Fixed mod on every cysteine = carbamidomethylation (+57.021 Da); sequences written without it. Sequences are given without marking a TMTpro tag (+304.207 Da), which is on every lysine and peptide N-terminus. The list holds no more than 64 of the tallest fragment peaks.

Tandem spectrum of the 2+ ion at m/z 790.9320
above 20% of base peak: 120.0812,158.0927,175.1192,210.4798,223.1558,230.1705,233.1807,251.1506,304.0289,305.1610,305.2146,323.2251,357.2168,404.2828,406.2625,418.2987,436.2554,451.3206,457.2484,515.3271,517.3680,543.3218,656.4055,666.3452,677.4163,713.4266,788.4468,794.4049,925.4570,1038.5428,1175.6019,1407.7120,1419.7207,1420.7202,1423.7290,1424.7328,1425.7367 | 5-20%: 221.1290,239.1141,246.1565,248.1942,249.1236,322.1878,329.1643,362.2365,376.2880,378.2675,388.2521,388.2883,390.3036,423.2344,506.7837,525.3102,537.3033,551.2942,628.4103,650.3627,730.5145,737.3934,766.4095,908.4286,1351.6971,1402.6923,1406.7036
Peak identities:
y1 +R	175.1192
y2 +F	322.1878
y3 +T	423.2344
y4 +Q	551.2942
y5 +V	650.3627
y6 +S	737.3934
y8 +GM	925.4570
y9 +I	1038.5428
y10 +H	1175.6019
b1 +T	406.2625
b2 +H	543.3218
b3 +I	656.4055
b4 +G	713.4266
y1-17	158.0927
y2-17	305.1610
y8-17	908.4286
b2-18	525.3102
b6-18(2+)	457.2484
b7-18(2+)	506.7837
a1	378.2675
a2	515.3271
a3	628.4103
imm F	120.0812
whole tag	305.2146
Sequence: THIGMSVQTFR
Reliability: very strong, 99%
PTMs: only the fixed ones | Chemical formula: C63[13C]7H114N18[15N]2O19S | Theoretical neutral mass: 1579.8465 Da | Matched intensity: 40% | Bond coverage: 10 of 10 | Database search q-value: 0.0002

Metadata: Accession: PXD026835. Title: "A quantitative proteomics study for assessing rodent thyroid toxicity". The sample was prepared from Rattus norvegicus. Recorded for this sample: strain: Wistar (RjHan:WI), male; material: liver; fraction: 1. The proteins underwent trypsin digestion. Instrument and fragmentation method: Q Exactive HF, HCD.